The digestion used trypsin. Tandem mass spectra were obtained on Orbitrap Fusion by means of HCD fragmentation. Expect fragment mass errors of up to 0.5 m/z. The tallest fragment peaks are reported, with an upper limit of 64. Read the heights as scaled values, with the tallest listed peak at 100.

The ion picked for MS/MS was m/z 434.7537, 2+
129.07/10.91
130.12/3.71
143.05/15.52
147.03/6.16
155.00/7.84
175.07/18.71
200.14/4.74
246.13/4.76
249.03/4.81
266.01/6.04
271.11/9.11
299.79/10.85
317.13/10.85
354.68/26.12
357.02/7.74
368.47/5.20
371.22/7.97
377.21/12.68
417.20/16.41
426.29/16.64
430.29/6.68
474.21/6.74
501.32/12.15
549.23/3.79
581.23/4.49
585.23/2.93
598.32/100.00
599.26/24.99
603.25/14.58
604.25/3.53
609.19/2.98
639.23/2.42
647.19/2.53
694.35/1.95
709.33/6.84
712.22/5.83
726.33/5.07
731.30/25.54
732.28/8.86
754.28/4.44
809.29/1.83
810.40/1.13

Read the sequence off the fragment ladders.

At charge 2+, a precursor m/z of 434.7537 gives a neutral mass of 867.493 Da.

y ladder, read from the C-terminal end, beginning with water plus a proton (19.018):
y1 175.07: +156.05 = R
y2 246.13: +71.06 = A
y3 317.13: +71.00 = A
y4 430.29: +113.16 = L/I
y5 501.32: +71.03 = A
y6 598.32: +97.00 = P
y7 726.33: +128.01 = K/Q
Last y ion to whole peptide (MH+): 142.17 = a gap consistent with A + A

b series, reading in from the N-terminus, initial value a proton (1.007):
b2 143.05: +142.04 = a gap consistent with A + A
b3 271.11: +128.06 = K/Q
b 694.35: +423.24 = an open gap
MH+ minus water minus the last b ion: 156.14 = R

Putting the steps together: [142.04 Da](K/Q)PALAAR. This is not a full sequence. L is written for L/I.

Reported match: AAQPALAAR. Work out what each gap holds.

AA weighs 142.074, for the gap of 142.04.
The whole peptide comes to 867.493 Da, against 867.493 measured.

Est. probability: 0.99
Fragment ions: y6 = 598.32; y6 13C = 599.26; y1 = 175.07; b2 = 143.05; y5 = 501.32; y6^2 = 299.79; y3 = 317.13; b3 = 271.11; y7-17 = 709.33; y4 = 430.29; y7 = 726.33; y2 = 246.13; y6-17 = 581.23; b8 = 694.35